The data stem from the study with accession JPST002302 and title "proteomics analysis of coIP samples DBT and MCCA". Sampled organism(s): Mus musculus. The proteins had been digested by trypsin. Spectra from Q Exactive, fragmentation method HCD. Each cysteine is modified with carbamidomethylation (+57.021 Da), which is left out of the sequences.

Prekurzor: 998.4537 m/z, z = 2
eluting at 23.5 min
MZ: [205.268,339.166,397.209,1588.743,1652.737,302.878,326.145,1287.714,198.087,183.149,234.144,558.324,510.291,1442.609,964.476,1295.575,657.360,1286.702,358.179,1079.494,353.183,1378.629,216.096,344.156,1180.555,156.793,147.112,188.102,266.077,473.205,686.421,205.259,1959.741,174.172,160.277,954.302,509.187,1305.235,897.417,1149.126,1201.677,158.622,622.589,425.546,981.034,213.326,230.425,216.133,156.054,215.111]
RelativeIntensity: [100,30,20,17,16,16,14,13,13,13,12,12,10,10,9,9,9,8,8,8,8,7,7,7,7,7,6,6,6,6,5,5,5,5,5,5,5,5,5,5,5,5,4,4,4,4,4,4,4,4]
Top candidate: NTQPIM(ox)DTDGSYFIYSK (confidence 99%)
Mods: oxidation on M6
Calculated monoisotopic mass: 1994.8932 Da
Error: -0.2 ppm
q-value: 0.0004
Source protein: Igh protein (Igh, Q99LC4)
Position in protein: 409-425
Organism: Mus musculus
Measured neutral mass: 1994.893 Da
Stretches of unproven order: N1-T2, P4-I5, G10-Y12
Assignments:
* 147.112 = y1
* 188.102 = a2
* 198.087 = b2-H2O
* 216.096 = b2
* 216.133 = y2-H2O
* 234.144 = y2
* 326.145 = b3-H2O
* 344.156 = b3
* 358.179 = internal PIM(ox)
* 397.209 = y3
* 473.205 = internal PIM(ox)D
* 510.291 = y4
* 657.360 = y5
* 964.476 = y8
* 1079.494 = y9
* 1180.555 = y10
* 1295.575 = y11
* 1442.609 = y12
* 1588.743 = y14-CH4SO
* 1652.737 = y14